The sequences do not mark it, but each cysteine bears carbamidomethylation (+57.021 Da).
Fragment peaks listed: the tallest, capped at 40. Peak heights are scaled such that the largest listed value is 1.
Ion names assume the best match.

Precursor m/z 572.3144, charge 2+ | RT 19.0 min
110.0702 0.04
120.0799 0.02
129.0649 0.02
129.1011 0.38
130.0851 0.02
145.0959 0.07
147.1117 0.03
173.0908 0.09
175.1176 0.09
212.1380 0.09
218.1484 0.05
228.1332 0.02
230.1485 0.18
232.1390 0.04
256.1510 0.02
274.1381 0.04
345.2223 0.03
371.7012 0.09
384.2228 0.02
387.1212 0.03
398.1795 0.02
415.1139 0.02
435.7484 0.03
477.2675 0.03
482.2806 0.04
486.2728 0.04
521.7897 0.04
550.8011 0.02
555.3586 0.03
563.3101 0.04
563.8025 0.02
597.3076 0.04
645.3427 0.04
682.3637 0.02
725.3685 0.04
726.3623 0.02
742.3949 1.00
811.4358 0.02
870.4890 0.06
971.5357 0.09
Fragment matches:
175.1176 → y1
232.1390 → y2
345.2223 → y3
482.2806 → y4
645.3427 → y5
742.3949 → y6
371.7012 → y6(2+)
870.4890 → y7
435.7484 → y7(2+)
971.5357 → y8
486.2728 → y8(2+)
521.7897 → y9(2+)
173.0908 → b2
274.1381 → b3
725.3685 → y6-NH3
477.2675 → y8-H2O(2+)
384.2228 → b4-H2O
145.0959 → a2
563.3101 → prec-H2O(2+)
563.8025 → prec-NH3(2+)
212.1380 → int(TK-H2O)
230.1485 → int(TK)
398.1795 → int(PYH)
110.0702 → imm. H
Leading candidate: TATKPYHIGR
Conf.: 0.99
Theoretical neutral mass: 1142.6196 Da
Mass error: -4.7 ppm
Matched intensity: 75%
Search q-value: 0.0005
Observed mass: 1142.614 Da
Peptide ends: one end was not made by the enzyme
Stretches of unproven order: none

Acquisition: Material from Flavobacterium johnsoniae UW101 was analysed. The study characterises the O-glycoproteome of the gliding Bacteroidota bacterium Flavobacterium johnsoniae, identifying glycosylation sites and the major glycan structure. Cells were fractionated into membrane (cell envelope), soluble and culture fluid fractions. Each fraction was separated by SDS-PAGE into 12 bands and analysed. Conditions of this sample: strain: UW101; material: soluble fraction; extract: SDS-PAGE gel bands, trypsin digest. The peptides come from proteins digested with trypsin. Acquisition was done on Orbitrap Fusion Lumos.